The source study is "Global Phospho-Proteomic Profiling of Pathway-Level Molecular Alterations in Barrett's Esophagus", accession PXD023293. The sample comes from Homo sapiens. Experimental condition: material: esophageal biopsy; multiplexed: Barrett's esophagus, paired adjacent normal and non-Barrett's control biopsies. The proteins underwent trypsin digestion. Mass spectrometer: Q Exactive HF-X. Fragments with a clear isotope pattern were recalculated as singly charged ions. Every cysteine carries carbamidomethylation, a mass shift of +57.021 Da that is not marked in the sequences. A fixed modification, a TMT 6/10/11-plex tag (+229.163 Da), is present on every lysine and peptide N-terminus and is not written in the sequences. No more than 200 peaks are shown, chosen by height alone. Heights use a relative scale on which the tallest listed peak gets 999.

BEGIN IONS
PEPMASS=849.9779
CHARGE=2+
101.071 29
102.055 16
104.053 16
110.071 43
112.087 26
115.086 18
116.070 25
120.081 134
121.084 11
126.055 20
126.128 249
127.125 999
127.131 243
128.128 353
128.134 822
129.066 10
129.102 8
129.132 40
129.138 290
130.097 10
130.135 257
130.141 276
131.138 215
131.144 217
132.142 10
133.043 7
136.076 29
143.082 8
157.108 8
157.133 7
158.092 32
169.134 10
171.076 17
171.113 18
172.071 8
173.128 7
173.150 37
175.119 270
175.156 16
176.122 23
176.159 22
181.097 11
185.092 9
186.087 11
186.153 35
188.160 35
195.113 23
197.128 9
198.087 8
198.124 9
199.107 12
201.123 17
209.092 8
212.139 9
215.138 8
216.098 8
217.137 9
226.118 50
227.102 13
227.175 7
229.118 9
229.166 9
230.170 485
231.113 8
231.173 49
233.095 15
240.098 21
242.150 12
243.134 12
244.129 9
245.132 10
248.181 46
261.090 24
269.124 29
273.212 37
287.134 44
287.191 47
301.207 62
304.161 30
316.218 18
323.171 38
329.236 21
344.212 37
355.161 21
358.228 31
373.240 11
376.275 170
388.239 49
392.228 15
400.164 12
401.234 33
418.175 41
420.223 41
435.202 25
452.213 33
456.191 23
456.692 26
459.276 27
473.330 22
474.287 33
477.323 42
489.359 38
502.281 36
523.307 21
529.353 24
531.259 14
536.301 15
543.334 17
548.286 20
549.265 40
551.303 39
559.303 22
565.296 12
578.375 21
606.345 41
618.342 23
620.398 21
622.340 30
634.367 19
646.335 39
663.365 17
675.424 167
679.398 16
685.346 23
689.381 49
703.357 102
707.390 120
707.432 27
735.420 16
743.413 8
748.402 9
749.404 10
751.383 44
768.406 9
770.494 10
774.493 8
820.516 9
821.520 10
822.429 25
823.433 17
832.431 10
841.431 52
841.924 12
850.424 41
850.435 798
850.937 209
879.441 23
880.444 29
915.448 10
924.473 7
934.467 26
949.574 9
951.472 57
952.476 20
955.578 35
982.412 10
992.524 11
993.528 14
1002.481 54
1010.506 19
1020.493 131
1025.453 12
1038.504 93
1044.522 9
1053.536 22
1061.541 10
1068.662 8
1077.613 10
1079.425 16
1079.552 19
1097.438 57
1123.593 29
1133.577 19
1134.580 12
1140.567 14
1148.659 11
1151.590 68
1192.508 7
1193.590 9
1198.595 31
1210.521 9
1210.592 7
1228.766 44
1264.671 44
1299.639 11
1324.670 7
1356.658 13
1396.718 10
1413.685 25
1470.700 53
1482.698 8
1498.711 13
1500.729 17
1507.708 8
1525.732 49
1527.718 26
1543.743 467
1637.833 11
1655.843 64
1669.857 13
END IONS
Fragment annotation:
376.28  y(1)
489.36  y(2)
620.40  y(3)
707.43  y(4)
820.52  y(5)
1077.61  y(7)
1148.66  y(8)
301.21  b(1)
388.24  b(2)
551.30  b(3)
622.34  b(4)
751.38  b(5)
879.44  b(6)
992.52  b(7)
1079.55  b(8)
1210.59  b(9)
1061.54  b(8)-H2O
273.21  a(1)
523.31  a(3)
101.07  imm. Q
102.06  imm. E
104.05  imm. M
136.08  imm. Y
230.17  cleaved tag
126.13  reporter
127.13  reporter
127.13  reporter
128.13  reporter
128.13  reporter
129.13  reporter
129.14  reporter
130.14  reporter
130.14  reporter
131.14  reporter
131.14  reporter
132.14  reporter 13C
231.17  cleaved tag 13C
993.53  b(7) 13C
Top hit: ASYAEQLSMLK
Certainty: strong
Chemical formula: C70[13C]8H129N15[15N]2O22S; Theoretical neutral mass: 1697.9428 Da; Share of listed intensity explained: 48%; Bond coverage: 10 of 10; Taxon: Homo sapiens; Measured neutral mass: 1697.941 Da; Order not shown by the fragments: none